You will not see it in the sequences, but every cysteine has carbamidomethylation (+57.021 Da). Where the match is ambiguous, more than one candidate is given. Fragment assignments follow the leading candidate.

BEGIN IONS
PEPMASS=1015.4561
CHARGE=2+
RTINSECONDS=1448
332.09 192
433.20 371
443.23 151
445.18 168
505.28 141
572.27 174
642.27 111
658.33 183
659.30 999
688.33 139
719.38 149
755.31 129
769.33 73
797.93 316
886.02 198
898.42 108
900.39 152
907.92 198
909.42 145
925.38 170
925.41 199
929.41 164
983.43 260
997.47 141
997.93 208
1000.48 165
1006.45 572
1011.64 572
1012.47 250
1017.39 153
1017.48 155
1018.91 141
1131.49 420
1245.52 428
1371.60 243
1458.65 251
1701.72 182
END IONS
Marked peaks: y3 +EER = 433.20, y5 +PE = 659.30, y9 = 1131.49, y10 +N = 1245.52, y12 +NV = 1458.65, y14 +NE = 1701.72, y15++ +I = 907.92, b4 = 443.23, b5 +E = 572.27, b9 = 1000.48, b12 +QNE = 1371.60, y5-NH3 = 642.27, b9-NH3 = 983.43, precursor-H2O++ = 1006.45
Matches:
#1 SQINENVNTQNEPEEER, 0.99
Mods: none; Theoretical neutral mass: 2028.8985 Da; Error: -0.4 ppm; Share of listed intensity explained: 52%; Bond coverage: 9 of 16; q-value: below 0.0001; Neutral mass: 2028.898 Da; Residues whose order the peaks leave open: S1-Q2, N6-V7, Q10-E12, P13-E14, E15-R17

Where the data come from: Organism: Arabidopsis thaliana. Recorded for this sample: extract: IgG bead affinity purification, in-gel tryptic digest. Proteins were cut into peptides with trypsin. Run on maXis.